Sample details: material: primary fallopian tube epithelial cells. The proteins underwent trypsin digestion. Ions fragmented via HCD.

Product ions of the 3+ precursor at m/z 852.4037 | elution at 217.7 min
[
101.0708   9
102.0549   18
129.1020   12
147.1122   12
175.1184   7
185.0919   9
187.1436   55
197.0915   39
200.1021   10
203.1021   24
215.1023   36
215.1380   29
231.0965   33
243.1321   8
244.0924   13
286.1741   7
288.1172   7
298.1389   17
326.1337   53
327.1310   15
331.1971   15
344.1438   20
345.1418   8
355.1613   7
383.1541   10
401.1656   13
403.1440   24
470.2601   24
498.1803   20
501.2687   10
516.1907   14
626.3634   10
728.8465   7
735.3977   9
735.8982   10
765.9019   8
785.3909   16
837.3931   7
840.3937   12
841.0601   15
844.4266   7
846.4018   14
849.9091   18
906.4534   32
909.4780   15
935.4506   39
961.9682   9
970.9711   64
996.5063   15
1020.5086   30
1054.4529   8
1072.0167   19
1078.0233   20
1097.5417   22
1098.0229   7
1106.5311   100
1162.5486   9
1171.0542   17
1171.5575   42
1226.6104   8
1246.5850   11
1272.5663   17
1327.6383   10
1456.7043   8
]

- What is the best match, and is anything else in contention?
  (ac)-ATEGDVELELETETSGPERPPEK - high, 99%

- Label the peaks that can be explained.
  {"y1": 147.1122, "y4": 470.2601, "y5": 626.3634, "y8": 909.4780, "y9": 996.5063, "y11": 1226.6104, "y12": 1327.6383, "y13": 1456.7043, "y13 2+": 728.8465, "y14 2+": 785.3909, "y15 2+": 849.9091, "y16 2+": 906.4534, "y17 2+": 970.9711, "y18 2+": 1020.5086, "y19 2+": 1078.0233, "y20 2+": 1106.5311, "y21 2+": 1171.0542, "b2": 215.1023, "b3": 344.1438, "b4": 401.1656, "b5": 516.1907, "y1-H2O": 129.1020, "y17-H2O 2+": 961.9682, "y20-NH3 2+": 1098.0229, "y21-NH3 2+": 1162.5486, "b2-H2O": 197.0915, "b3-H2O": 326.1337, "b4-H2O": 383.1541, "b5-H2O": 498.1803, "precursor-H2O 3+": 846.4018, "int(TE-CO)": 203.1021, "int(EL-CO)": 215.1380, "int(TE)": 231.0965, "int(EL)": 243.1321, "int(TEG)": 288.1172, "int(TEGD)": 403.1440, "imm E": 102.0549, "y21 2+ iso1": 1171.5575}